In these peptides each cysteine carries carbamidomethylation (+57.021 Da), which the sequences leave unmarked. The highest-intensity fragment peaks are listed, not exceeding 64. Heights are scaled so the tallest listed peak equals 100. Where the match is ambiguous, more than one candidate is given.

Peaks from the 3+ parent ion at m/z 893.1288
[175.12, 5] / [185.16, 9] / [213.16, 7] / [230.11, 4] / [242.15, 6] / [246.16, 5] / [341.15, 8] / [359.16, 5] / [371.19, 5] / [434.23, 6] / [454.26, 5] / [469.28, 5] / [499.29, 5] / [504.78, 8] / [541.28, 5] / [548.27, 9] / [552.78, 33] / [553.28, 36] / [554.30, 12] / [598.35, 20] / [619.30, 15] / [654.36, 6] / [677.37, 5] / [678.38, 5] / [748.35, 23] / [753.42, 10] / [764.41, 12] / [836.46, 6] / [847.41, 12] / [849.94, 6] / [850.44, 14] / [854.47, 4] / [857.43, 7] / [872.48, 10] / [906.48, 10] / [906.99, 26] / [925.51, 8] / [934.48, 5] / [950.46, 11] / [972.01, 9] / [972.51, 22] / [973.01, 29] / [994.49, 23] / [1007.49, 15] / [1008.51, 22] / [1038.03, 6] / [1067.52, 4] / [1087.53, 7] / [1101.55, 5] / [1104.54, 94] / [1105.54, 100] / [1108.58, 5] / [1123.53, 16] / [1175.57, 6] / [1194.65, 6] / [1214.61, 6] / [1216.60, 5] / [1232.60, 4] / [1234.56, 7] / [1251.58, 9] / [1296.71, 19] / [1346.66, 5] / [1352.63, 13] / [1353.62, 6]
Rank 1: IVGQAGGAVTATVSLTQEFVEANSAEK
ID confidence: 0.99
Modifications: none; Formula: C115H189N31O42; Calculated monoisotopic mass: 2676.3606 Da; Share of listed intensity explained: 26%; Bonds covered: 15 of 26; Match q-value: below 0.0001; Neutral mass: 2676.365 Da; Residues the ladder does not order: I1-V2, G3-A5, G6-A8, T12-L15, S24-K27
Annotation: 185.16 -> a2, 213.16 -> b2, 341.15 -> TQE-H2O internal, 359.16 -> TQE internal, 434.23 -> y4, 469.28 -> b5, 548.27 -> y5, 619.30 -> y6, 654.36 -> b8, 748.35 -> y7, 753.42 -> b9, 836.46 -> b10-H2O, 847.41 -> y8, 854.47 -> b10, 925.51 -> b11, 994.49 -> y9, 1067.52 -> y21-H2O^2+, 1108.58 -> b13-NH3, 1123.53 -> y10, 1194.65 -> b14-H2O, 1234.56 -> y11-NH3, 1251.58 -> y11, 1352.63 -> y12
Another precursor seems to contribute: AALDKVPALNPHQIDDLMMGCGLPGGESGFNIAR (4+, m/z 891.94): 175.12 -> y1, 246.16 -> y2, 371.19 -> b4, 499.29 -> b5, 598.35 -> b6, 677.37 -> y6, 1007.49 -> y10, 1104.54 -> y11

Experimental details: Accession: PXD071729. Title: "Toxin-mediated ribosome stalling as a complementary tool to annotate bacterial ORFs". Sample source (organism): Mycobacterium tuberculosis H37Rv. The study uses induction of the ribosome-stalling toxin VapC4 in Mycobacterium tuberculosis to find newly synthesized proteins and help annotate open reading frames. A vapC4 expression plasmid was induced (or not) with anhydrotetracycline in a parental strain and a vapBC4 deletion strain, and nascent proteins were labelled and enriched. The digesting enzyme was trypsin. The instrument used was Orbitrap Eclipse.